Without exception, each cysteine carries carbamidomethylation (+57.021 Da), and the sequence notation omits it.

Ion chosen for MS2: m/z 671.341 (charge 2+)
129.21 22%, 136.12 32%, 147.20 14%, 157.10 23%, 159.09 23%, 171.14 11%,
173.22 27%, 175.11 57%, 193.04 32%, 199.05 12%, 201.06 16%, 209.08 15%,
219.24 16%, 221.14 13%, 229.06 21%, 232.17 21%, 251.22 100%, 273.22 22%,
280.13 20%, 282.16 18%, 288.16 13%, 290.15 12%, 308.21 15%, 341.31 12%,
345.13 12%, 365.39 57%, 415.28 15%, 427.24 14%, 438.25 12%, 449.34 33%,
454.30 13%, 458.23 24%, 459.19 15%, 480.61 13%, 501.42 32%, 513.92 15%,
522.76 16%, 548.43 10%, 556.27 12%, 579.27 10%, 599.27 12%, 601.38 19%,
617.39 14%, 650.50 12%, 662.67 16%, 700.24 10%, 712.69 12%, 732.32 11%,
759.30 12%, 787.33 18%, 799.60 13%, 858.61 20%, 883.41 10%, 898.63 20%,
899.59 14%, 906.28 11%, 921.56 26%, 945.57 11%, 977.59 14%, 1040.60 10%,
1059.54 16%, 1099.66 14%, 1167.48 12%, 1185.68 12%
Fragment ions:
ion	m/z
y1	175.11
y1-H2O	157.10
b2	159.09
p-H2O²⁺	662.67
b12	1167.48
Proposed peptide: ASSAEAIVTHAER
Probability: 90%
PTMs: none; Formula: C55H92N18O21; Monoisotopic mass: 1340.6684 Da; Protein: Putative O-methyltransferase MSMEG_5073/MSMEI_4947 (MSMEG_5073, A0R2D5); Position in protein: 2-14; Neutral mass: 1340.667 Da; Order taken from the database: A1-S2, S3-E12

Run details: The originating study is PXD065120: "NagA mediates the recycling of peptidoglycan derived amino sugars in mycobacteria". Sample source (organism): Mycolicibacterium smegmatis. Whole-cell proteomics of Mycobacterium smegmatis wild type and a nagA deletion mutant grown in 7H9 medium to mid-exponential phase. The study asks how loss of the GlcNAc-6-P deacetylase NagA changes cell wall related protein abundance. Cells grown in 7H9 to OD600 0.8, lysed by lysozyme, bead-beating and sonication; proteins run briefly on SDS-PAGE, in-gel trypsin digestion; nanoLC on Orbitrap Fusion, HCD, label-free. The sample: material: whole cells; medium: Middlebrook 7H9; time: mid-exponential phase (OD600 0.8); genotype: wild type. Proteins were cut into peptides with trypsin. The data come from Orbitrap Fusion. MS2 resolution: low (0.5 m/z tolerance).